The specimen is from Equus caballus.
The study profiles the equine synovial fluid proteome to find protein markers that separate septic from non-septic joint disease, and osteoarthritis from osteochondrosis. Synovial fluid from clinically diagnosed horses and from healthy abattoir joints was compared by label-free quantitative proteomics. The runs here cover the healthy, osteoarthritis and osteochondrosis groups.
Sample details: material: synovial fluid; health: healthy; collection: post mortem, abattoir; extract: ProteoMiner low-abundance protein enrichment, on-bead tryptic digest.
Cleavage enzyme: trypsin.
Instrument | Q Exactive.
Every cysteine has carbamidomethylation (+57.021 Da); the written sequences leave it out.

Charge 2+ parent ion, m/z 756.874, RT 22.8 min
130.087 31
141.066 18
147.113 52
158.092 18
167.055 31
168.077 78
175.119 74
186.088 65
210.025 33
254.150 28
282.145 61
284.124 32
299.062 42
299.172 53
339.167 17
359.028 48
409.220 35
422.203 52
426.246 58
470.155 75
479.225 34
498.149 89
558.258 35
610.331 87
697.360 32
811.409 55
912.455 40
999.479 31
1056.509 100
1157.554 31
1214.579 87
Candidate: QGLGTGSTNSPSPGPR 0.99
Mods: none
Elemental formula: C61H101N21O24
Monoisotopic mass: 1511.7328 Da
Share of listed intensity explained: 61%
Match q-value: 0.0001
Protein match: Rho GTPase activating protein 4 (ARHGAP4, A0A9L0SFM7)
Organism: Equus caballus
Observed mass: 1511.733 Da
Order not fixed by the main ion series: Q1-G2, P11-S12, P13-P15
Peak assignments:
a2	158.092
b2-18	168.077
y1	175.119
b2	186.088
b3-17	282.145
b3	299.172
b4-17	339.167
y4-17	409.220
y4	426.246
y6	610.331
y7	697.360
y8	811.409
y9	912.455
y10	999.479
y11	1056.509
y12	1157.554
y13	1214.579